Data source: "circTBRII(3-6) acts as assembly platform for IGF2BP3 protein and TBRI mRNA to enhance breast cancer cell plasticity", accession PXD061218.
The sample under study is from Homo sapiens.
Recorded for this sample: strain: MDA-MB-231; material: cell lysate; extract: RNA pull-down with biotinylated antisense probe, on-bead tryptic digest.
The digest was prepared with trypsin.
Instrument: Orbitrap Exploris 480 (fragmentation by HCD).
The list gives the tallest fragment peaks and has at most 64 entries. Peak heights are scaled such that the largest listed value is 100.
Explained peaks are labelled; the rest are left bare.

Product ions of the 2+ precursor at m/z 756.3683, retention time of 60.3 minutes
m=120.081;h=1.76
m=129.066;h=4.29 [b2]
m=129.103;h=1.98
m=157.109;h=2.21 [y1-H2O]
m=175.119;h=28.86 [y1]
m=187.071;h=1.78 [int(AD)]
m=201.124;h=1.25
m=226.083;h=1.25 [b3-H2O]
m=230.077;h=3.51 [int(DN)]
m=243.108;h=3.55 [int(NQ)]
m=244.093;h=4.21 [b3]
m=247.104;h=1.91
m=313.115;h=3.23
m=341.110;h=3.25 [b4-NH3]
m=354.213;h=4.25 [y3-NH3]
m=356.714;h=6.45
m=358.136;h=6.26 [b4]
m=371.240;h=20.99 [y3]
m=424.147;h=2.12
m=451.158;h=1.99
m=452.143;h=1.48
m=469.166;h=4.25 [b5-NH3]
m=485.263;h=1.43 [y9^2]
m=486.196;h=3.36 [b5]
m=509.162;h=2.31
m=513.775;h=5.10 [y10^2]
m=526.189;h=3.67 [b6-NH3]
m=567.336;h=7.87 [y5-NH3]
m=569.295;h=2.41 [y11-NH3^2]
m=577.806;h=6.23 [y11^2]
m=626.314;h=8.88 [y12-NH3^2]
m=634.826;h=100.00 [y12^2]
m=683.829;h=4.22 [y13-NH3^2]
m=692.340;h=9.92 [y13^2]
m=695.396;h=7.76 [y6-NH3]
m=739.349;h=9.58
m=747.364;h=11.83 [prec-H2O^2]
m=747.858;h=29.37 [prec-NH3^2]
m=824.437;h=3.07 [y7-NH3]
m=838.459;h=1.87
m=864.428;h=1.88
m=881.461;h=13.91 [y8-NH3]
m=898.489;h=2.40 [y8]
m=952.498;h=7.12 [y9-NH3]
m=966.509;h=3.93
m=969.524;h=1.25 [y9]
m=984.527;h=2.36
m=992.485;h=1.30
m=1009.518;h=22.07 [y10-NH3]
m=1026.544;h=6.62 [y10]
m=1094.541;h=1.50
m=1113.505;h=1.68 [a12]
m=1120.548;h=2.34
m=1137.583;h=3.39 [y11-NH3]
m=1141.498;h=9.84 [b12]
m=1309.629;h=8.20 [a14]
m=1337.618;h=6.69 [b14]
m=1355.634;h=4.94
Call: GADNQGAGEQGRPVR, 99%
Mass error: -1.1 ppm; Share of listed intensity explained: 87%; Bonds covered: 8 of 14; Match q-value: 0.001; Source protein: Y-box-binding protein 1 (YBX1, P67809); Location: 220-234; Cleavage: one end was not made by the enzyme; Residues the ladder does not order: G1-A2, G8-R12, P13-V14